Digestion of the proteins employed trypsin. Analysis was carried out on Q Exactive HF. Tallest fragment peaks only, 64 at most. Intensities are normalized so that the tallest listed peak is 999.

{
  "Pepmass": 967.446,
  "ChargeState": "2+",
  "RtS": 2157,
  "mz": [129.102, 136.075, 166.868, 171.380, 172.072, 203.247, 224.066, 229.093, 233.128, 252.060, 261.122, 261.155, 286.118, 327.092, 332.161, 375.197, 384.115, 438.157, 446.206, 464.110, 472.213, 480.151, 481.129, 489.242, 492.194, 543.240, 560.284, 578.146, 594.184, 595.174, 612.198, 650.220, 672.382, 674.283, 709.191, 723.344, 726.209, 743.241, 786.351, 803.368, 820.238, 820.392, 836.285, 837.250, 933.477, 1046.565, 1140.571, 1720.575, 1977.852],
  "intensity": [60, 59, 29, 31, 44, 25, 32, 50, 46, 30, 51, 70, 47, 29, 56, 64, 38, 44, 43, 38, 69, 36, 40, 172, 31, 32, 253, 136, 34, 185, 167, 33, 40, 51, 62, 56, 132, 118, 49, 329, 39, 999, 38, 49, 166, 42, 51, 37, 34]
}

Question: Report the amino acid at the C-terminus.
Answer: It is lysine (K).

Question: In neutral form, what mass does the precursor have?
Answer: The expression (m/z − 1.00728) × 2 evaluates to 1932.877 Da.

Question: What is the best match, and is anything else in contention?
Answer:
1. NGNDNNMQLLPYANNNK (confidence 99%)

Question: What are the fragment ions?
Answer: 261.155 y2, 375.197 y3, 489.242 y4, 560.284 y5, 723.344 y6, 820.392 y7, 933.477 y8, 1046.565 y9, 172.072 b2, 286.118 b3, 129.102 y1-H2O, 472.213 y4-NH3, 803.368 y7-NH3, 384.115 b4-NH3, 612.198 b6-NH3, 743.241 b7-NH3, 229.093 int. NN, 233.128 int. PY-CO, 261.122 int. PY, 332.161 int. PYA, 446.206 int. PYAN, 136.075 immonium Y